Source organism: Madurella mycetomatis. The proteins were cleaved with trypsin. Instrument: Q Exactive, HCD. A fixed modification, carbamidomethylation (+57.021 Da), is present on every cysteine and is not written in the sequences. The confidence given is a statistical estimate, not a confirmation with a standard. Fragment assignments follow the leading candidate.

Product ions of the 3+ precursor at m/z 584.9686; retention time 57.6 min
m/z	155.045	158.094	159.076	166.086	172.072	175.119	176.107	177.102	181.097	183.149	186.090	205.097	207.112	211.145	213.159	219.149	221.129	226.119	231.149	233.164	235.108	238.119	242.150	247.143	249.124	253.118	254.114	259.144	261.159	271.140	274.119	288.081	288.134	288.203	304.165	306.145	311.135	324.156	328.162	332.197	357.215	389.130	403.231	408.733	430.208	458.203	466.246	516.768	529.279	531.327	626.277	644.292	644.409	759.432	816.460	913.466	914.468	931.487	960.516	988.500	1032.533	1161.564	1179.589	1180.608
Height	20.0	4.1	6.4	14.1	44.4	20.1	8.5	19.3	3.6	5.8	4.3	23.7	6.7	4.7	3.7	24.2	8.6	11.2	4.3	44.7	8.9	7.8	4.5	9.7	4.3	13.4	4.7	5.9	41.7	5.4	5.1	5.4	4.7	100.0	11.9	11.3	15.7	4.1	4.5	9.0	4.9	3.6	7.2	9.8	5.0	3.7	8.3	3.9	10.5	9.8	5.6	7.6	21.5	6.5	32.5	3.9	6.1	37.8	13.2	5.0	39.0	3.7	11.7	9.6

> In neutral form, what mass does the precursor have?
(m/z − 1.00728) × 3 = 1751.884 Da.

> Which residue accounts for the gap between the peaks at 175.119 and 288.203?
The gap is 113.084, which matches leucine or isoleucine (L/I), residue mass 113.084.

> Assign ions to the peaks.
175.119 is y1 +R; 288.203 is y2 +I; 403.231 is y3 +D; 531.327 is y4 +K; 644.409 is y5 +L; 759.432 is y6 +D; 816.460 is y7 +G; 408.733 is y7^2+; 931.487 is y8 +N[Deamidated]; 466.246 is y8^2+; 1032.533 is y9 +T; 516.768 is y9^2+; 172.072 is b2 +GN; 271.140 is b3 +V; 328.162 is b4 +G; 158.094 is y1-NH3; 913.466 is y8-H2O; 155.045 is b2-NH3; 254.114 is b3-NH3; 311.135 is b4-NH3; 458.203 is b5-NH3; 177.102 is GF-CO internal; 205.097 is GF internal; 219.149 is FV-CO internal; 221.129 is FT-CO internal; 247.143 is FV internal; 249.124 is FT internal; 288.081 is N[Deamidated]GD internal; 304.165 is VGF internal; 357.215 is DLK internal; 389.130 is TN[Deamidated]GD internal

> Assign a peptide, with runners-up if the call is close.
GNVGFVFTN[Deamidated]GDLKDIR, very high, 99%

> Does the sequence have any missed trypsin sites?
The chain stayed uncut after K13, which makes 1.

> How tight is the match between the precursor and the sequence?
The m/z should be 584.9687 in theory, so the error is -0.2 ppm.

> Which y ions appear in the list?
y1, y2, y3, y4, y5, y6, y7, y8 and y9.